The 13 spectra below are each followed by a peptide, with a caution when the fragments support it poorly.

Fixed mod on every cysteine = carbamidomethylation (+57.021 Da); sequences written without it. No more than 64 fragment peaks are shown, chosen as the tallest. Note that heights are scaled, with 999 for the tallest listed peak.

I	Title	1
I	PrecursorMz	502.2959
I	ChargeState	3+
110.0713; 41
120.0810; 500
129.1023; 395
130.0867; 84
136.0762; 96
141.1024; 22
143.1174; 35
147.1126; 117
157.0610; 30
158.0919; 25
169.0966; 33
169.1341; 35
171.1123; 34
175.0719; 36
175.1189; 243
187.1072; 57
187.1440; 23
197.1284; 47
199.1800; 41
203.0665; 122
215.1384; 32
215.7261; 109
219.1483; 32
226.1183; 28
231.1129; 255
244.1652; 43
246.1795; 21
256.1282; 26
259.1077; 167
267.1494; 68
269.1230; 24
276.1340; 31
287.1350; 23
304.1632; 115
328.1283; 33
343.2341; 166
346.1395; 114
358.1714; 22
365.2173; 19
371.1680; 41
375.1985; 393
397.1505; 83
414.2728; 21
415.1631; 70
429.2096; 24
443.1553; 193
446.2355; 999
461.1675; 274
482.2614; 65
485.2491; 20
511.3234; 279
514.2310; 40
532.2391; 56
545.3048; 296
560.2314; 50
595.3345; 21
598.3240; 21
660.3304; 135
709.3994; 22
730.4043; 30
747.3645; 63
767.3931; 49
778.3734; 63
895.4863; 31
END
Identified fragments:
147.1126: y1+ +K
246.1795: y2+ +V
343.2341: y3+ +P
414.2728: y4+ +A
511.3234: y5+ +P
482.2614: b4+
767.3931: b7+ +LGD
895.4863: b8+ +K
129.1023: y1-H2O+
130.0867: y1-NH3+
375.1985: b7-H2O++
197.1284: a2+
Top hit: (pyro)-QLKELGDKVPAPVK 99%
Modified residues: cyclisation to pyroglutamate on the N-terminus
Matched intensity: 25%
Order taken from the database: Q1-E4, L5-D7

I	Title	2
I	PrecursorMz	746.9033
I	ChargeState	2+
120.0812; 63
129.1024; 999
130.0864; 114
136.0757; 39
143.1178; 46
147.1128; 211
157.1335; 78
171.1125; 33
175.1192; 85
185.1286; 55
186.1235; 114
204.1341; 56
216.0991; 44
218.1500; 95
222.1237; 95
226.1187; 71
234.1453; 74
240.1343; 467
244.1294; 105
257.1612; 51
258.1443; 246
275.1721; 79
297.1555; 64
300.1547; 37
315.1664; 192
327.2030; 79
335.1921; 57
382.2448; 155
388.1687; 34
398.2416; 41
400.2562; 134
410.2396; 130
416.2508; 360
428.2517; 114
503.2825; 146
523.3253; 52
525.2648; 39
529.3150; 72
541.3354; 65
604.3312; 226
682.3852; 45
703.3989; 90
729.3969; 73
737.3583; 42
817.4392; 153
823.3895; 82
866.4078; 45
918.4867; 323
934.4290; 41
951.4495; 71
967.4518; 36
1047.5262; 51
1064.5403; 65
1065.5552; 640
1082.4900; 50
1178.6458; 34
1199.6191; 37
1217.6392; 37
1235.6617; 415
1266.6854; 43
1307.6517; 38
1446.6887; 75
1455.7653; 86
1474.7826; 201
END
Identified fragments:
147.1128: y1+ +K
218.1500: y2+ +A
416.2508: y4+ +PT
503.2825: y5+ +S
604.3312: y6+ +T
703.3989: y7+ +V
817.4392: y8+ +N
918.4867: y9+ +T
1065.5552: y10+ +F
1178.6458: y11+ +I
1235.6617: y12+ +G
682.3852: y13++ +K
258.1443: b2+ +EK
315.1664: b3+ +G
428.2517: b4+ +I
129.1024: y1-H2O+
130.0864: y1-NH3+
398.2416: y4-H2O+
240.1343: b2-H2O+
297.1555: b3-H2O+
410.2396: b4-H2O+
400.2562: a4+
143.1178: GI-CO internal
171.1125: GI internal
186.1235: KG internal
216.0991: TN internal
120.0812: immonium F
Top hit: EKGIFTNVTSPTAK 99%
Modified residues: none
Matched intensity: 69%
Order taken from the database: P11-T12

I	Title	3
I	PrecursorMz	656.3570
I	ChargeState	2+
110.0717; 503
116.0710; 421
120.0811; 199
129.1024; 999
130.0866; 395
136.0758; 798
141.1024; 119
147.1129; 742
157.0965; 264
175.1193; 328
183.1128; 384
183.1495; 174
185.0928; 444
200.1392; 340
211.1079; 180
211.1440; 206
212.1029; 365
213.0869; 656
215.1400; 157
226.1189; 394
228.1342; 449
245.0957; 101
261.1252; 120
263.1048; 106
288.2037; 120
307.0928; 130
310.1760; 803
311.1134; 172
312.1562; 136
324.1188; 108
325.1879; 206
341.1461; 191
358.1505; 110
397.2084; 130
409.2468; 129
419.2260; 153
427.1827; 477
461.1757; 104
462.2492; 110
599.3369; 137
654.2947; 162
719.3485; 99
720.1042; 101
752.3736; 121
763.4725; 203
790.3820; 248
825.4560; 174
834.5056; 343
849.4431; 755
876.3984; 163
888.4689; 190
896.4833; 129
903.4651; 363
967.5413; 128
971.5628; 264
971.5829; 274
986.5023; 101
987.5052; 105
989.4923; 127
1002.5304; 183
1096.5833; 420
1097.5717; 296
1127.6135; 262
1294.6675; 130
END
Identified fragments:
147.1129: y1+ +K
310.1760: y2+ +Y
409.2468: y3+ +V
763.4725: y7+
834.5056: y8+ +A
971.5628: y9+ +H
599.3369: y11++ +PE
212.1029: b2+ +NP
341.1461: b3+ +E
719.3485: b7+
790.3820: b8+ +A
903.4651: b9+ +L
1002.5304: b10+ +V
129.1024: y1-H2O+
130.0866: y1-NH3+
324.1188: b3-NH3+
461.1757: b4-NH3+
110.0717: immonium H
136.0758: immonium Y
Top hit: NPEHAGLALVYK 99%
Modified residues: none
Matched intensity: 40%
Order taken from the database: G6-L7

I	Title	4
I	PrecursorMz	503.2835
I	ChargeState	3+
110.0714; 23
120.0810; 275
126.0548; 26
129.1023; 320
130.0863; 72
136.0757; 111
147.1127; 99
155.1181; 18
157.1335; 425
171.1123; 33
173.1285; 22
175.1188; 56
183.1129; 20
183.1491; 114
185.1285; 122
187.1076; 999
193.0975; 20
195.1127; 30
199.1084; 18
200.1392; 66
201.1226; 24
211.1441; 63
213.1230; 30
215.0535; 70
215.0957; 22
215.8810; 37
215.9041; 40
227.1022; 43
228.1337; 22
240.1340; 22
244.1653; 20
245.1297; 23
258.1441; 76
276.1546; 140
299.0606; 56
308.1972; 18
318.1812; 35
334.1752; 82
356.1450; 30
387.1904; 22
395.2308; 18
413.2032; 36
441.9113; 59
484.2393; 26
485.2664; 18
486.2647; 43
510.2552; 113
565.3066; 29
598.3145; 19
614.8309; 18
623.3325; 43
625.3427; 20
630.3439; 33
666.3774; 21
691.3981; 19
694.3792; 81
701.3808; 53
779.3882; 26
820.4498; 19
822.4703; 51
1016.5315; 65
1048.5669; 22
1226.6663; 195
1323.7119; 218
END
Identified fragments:
147.1127: y1+ +K
276.1546: y2+ +E
630.3439: y5+ +KPE
701.3808: y6+ +A
1016.5315: y9+ +SDL
565.3066: y10++ +L
1226.6663: y11+ +P
1323.7119: y12+ +P
441.9113: y12+++
185.1285: b2+ +AL
694.3792: b7+
129.1023: y1-H2O+
130.0863: y1-NH3+
258.1441: y2-H2O+
387.1904: y3-H2O+
484.2393: y4-H2O+
157.1335: a2+
666.3774: a7+
308.1972: LPP internal
356.1450: PEE internal
395.2308: PPLS internal
413.2032: PLSD internal
510.2552: PPLSD internal
Top hit: ALPPLSDLAKPEEK 99%
Modified residues: none
Matched intensity: 46%
Order taken from the database: A1-L2, S6-D7, K10-E12

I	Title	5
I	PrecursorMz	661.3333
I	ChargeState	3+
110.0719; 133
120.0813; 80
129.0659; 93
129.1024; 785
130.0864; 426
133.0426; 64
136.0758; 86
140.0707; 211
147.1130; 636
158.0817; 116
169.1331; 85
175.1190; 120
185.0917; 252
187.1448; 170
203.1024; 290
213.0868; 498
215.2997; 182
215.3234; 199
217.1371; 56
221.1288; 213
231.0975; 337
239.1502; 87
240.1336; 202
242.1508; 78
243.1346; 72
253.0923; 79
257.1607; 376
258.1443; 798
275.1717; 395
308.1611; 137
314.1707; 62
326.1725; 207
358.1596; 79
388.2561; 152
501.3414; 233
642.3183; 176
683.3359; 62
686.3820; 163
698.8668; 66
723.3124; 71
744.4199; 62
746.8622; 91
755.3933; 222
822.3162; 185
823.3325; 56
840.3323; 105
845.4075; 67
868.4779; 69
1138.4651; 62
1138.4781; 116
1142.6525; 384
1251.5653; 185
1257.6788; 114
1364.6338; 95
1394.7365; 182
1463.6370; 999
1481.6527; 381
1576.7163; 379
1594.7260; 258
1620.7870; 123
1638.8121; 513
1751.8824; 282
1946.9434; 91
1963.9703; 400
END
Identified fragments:
147.1130: y1+ +K
275.1717: y2+ +Q
388.2561: y3+ +I
501.3414: y4+ +I
744.4199: y7+ +GAD
1142.6525: y10+ +ERL
1257.6788: y11+ +D
1394.7365: y12+ +H
755.3933: y13++ +D
1638.8121: y14+ +E
1751.8824: y15+ +I
231.0975: b2+ +ET
840.3323: b7+
1481.6527: b13+
1594.7260: b14+ +I
129.1024: y1-H2O+
130.0864: y1-NH3+
257.1607: y2-H2O+
258.1443: y2-NH3+
1620.7870: y14-H2O+
213.0868: b2-H2O+
326.1725: b3-H2O+
822.3162: b7-H2O+
1463.6370: b13-H2O+
1576.7163: b14-H2O+
845.4075: b15-H2O++
203.1024: a2+
129.0659: GA internal
242.1508: IQ internal
243.1346: IE internal
253.0923: DH internal
358.1596: IED internal
110.0719: immonium H
Top hit: ETIEDHDERLGADIIQK 99%
Modified residues: none
Matched intensity: 71%
Order taken from the database: E1-T2, E8-L10, G11-D13

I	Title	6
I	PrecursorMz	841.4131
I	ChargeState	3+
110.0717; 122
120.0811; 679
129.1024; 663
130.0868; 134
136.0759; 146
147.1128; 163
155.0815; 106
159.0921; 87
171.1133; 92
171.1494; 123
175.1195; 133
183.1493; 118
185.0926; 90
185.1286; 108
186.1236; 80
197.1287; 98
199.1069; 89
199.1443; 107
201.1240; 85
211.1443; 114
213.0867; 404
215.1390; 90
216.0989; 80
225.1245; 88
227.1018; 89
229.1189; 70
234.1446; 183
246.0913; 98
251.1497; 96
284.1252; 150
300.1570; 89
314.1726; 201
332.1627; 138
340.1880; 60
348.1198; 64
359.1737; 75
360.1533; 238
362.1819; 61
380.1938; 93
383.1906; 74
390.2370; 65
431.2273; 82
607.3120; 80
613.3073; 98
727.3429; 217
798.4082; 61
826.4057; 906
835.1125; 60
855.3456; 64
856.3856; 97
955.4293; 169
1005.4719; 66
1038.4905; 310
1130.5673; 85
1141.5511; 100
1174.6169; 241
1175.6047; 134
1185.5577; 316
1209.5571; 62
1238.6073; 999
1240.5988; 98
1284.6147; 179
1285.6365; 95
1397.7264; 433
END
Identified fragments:
147.1128: y1+ +K
234.1446: y2+ +S
390.2370: y4+ +GV
1141.5511: y11+
1238.6073: y12+ +P
251.1497: b2+ +HL
380.1938: b3+ +E
727.3429: b6+ +PSY
826.4057: b7+ +V
1038.4905: b9+ +PD
1185.5577: b10+ +F
1284.6147: b11+ +V
129.1024: y1-H2O+
130.0868: y1-NH3+
1174.6169: y12-CH4SO+
362.1819: b3-H2O+
798.4082: a7+
155.0815: PG internal
185.0926: PS internal
197.1287: VP internal
199.1069: EP-CO internal
201.1240: EV-CO internal
213.0867: PD internal
227.1018: EP internal
229.1189: EV internal
284.1252: PGE internal
340.1880: LEP internal
360.1533: PDF internal
383.1906: VPGE internal
110.0717: immonium H
120.0811: immonium F
136.0759: immonium Y
Top hit: HLEPSYVPDFVPGEVM(ox)ATFGVSK 99%
Modified residues: oxidation on M16
Matched intensity: 68%
Order taken from the database: H1-L2, P4-Y6, P8-D9, G13-F19, G20-V21

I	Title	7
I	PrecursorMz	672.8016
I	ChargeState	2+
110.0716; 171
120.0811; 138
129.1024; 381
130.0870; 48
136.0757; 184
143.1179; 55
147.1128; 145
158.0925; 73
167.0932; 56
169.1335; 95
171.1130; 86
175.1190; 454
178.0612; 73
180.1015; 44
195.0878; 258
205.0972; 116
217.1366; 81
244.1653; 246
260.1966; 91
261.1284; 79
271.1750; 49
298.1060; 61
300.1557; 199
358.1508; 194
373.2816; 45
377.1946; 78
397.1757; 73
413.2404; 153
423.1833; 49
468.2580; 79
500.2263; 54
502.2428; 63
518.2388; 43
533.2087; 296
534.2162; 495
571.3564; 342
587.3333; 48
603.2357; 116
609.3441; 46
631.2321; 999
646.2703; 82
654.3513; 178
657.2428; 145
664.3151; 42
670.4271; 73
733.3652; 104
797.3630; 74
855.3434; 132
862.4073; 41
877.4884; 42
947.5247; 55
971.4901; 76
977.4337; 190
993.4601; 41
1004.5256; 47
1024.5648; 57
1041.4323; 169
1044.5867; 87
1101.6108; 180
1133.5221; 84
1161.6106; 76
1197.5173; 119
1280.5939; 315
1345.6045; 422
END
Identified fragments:
175.1190: y1+ +R
797.3630: y6+
1197.5173: y10+
205.0972: b2+ +FG
1041.4323: b9+
158.0925: y1-NH3+
518.2388: y4-CH4SO+
733.3652: y6-CH4SO+
862.4073: y7-CH4SO+
977.4337: y8-CH4SO+
1133.5221: y10-CH4SO+
120.0811: immonium F
Top hit: FGVDESKM(ox)MER 55%; FGVDESKMM(ox)ER 35%

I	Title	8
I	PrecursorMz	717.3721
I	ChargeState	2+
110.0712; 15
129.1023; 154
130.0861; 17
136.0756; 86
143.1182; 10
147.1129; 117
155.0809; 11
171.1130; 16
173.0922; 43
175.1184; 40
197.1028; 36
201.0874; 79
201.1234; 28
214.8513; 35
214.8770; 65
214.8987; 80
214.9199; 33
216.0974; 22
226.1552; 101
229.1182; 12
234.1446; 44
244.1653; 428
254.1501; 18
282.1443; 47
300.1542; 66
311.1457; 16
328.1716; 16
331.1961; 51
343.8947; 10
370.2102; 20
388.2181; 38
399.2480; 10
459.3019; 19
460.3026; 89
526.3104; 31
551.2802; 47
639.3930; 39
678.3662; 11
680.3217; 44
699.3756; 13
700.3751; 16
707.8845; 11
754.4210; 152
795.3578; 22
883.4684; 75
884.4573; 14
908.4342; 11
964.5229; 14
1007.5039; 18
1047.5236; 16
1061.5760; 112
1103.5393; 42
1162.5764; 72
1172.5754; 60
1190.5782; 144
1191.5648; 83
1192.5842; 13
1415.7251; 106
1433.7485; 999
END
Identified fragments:
147.1129: y1+ +K
244.1653: y2+ +P
331.1961: y3+ +S
388.2181: y4+ +G
551.2802: y5+ +Y
680.3217: y6+ +E
795.3578: y7+ +D
908.4342: y8+ +L
1007.5039: y9+ +V
328.1716: b3+ +GRN
526.3104: b5+ +VV
639.3930: b6+ +L
754.4210: b7+ +D
883.4684: b8+ +E
1103.5393: b10+ +YG
1190.5782: b11+ +S
129.1023: y1-H2O+
130.0861: y1-NH3+
226.1552: y2-H2O+
370.2102: y4-H2O+
197.1028: b2-NH3+
311.1457: b3-NH3+
1172.5754: b11-H2O+
1162.5764: a11+
136.0756: immonium Y
Top hit: GRNVVLDEYGSPK 99%
Modified residues: none
Matched intensity: 45%
Order taken from the database: G1-N3

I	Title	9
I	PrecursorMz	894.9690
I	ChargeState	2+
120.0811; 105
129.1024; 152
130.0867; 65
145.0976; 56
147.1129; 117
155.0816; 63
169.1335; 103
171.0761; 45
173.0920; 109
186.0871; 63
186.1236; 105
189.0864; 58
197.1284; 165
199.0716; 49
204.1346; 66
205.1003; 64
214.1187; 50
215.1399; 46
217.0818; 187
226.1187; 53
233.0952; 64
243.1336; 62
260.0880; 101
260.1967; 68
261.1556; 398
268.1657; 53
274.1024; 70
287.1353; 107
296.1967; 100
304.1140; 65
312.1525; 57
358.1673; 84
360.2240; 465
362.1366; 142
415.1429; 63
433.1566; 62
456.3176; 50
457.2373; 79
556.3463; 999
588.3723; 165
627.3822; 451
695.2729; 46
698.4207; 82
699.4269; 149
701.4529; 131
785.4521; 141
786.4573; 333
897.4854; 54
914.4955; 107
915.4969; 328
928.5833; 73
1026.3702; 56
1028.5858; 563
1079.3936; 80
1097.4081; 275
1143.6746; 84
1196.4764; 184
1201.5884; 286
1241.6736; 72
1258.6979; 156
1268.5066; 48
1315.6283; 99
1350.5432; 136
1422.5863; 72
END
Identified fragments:
147.1129: y1+ +K
260.1967: y2+ +L
588.3723: y5+ +SQI
701.4529: y6+ +I
928.5833: y8+ +NI
1143.6746: y10+ +NT
1258.6979: y11+ +D
129.1024: y1-H2O+
130.0867: y1-NH3+
1241.6736: y11-NH3+
Top hit: ASSGDLDNTNIISQILK 90%
Modified residues: none
Matched intensity: 12%
Order taken from the database: A1-L6, N8-T9, N10-I11, S13-I15

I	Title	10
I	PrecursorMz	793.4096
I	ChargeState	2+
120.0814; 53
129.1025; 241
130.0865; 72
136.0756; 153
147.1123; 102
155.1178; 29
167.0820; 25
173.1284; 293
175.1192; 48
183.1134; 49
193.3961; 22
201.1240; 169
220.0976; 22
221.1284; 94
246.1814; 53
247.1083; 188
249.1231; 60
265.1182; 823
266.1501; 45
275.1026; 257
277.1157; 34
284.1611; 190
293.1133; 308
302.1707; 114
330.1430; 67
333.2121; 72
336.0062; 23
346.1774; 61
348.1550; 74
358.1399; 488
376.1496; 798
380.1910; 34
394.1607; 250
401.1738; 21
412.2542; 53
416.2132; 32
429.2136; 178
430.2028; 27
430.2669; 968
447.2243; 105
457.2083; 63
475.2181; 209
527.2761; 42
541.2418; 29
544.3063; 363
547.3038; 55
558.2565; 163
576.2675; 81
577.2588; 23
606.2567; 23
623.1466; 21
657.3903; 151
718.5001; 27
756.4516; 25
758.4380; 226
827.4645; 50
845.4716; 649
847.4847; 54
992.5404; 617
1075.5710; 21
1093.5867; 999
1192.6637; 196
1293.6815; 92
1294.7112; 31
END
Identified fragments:
147.1123: y1+ +K
246.1814: y2+ +V
333.2121: y3+ +S
430.2669: y4+ +P
544.3063: y5+ +N
657.3903: y6+ +L
758.4380: y7+ +T
845.4716: y8+ +S
992.5404: y9+ +F
1093.5867: y10+ +T
547.3038: y10++
1192.6637: y11+ +V
293.1133: b2+ +EY
394.1607: b3+ +T
129.1025: y1-H2O+
130.0865: y1-NH3+
412.2542: y4-H2O+
527.2761: y5-NH3+
827.4645: y8-H2O+
1075.5710: y10-H2O+
275.1026: b2-H2O+
376.1496: b3-H2O+
475.2181: b4-H2O+
576.2675: b5-H2O+
265.1182: a2+
173.1284: TV-CO internal
183.1134: TV-H2O internal
201.1240: TV internal
221.1284: TF-CO internal
249.1231: TF internal
266.1501: PSV-H2O internal
284.1611: PSV internal
302.1707: TVT internal
416.2132: STLN internal
120.0814: immonium F
136.0756: immonium Y
Top hit: EYTVTFSTLNPSVK 99%
Modified residues: none
Matched intensity: 82%
Order taken from the database: E1-Y2

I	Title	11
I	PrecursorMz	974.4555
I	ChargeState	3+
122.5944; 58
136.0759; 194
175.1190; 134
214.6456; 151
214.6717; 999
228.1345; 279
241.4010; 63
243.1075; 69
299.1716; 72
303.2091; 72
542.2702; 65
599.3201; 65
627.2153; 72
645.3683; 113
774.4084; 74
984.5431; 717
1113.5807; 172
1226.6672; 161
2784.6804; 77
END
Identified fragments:
175.1190: y1+ +R
303.2091: y2+ +K
645.3683: y6+
774.4084: y7+ +E
984.5431: y9+ +PL
1113.5807: y10+ +E
1226.6672: y11+ +L
228.1345: b2+ +IN
299.1716: b3+ +A
243.1075: NAG internal
136.0759: immonium Y
Top hit: INAGYYGYYDDEDGVLEPLEAAAEKR 90%
Modified residues: none
Matched intensity: 57%
Order taken from the database: I1-N2, G4-V15, P18-L19, A21-E24

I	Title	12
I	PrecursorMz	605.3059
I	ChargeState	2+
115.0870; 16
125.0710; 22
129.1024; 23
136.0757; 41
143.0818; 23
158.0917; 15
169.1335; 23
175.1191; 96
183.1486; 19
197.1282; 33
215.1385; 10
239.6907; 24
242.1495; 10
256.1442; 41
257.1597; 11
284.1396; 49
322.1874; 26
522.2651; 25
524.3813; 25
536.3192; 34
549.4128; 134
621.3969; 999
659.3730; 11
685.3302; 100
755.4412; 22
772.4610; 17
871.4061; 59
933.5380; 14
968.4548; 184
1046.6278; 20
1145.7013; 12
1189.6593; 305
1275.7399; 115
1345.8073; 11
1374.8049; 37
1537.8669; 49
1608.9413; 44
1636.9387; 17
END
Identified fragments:
175.1191: y1+ +R
322.1874: y2+ +F
522.2651: y4+ +AE
685.3302: y5+ +Y
871.4061: y6+ +W
968.4548: y7+ +P
143.0818: b2+ +AA
242.1495: b3+ +V
158.0917: y1-NH3+
125.0710: b2-H2O+
115.0870: a2+
136.0757: immonium Y
Top hit: AAVPWYAEFR 99%
Modified residues: none
Matched intensity: 23%
Order taken from the database: A7-E8

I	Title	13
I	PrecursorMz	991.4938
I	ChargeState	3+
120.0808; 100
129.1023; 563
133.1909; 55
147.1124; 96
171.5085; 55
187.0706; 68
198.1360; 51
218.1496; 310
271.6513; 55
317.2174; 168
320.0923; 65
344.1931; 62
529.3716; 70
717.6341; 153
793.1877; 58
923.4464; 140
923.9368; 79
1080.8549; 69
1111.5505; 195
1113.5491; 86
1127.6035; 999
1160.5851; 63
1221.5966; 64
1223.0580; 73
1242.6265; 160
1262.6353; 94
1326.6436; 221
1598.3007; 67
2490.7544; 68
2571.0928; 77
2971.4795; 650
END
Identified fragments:
147.1124: y1+ +K
218.1496: y2+ +A
317.2174: y3+ +V
529.3716: y5+ +VL
1127.6035: y11+
1242.6265: y12+ +D
320.0923: b3+ +M(ox)GD
1111.5505: b9+
1326.6436: b11+ +SQ
923.4464: b15++
129.1023: y1-H2O+
187.0706: EG internal
344.1931: SQK internal
120.0808: immonium F
Top hit: M(ox)GDLFYRLVSQKFEDPAEGEDVLVAK 90%
Modified residues: oxidation on M1
Matched intensity: 64%
Order taken from the database: M1-D3, L4-V9, S10-Q11, K12-E14, P16-D21, V22-L23

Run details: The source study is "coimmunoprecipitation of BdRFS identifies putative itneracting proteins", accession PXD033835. Sampled organism(s): Brachypodium distachyon. The proteins had been digested by trypsin. Spectrometer: Q Exactive HF. Fragment m/z values are singly charged equivalents where a charge could be assigned, and as recorded otherwise.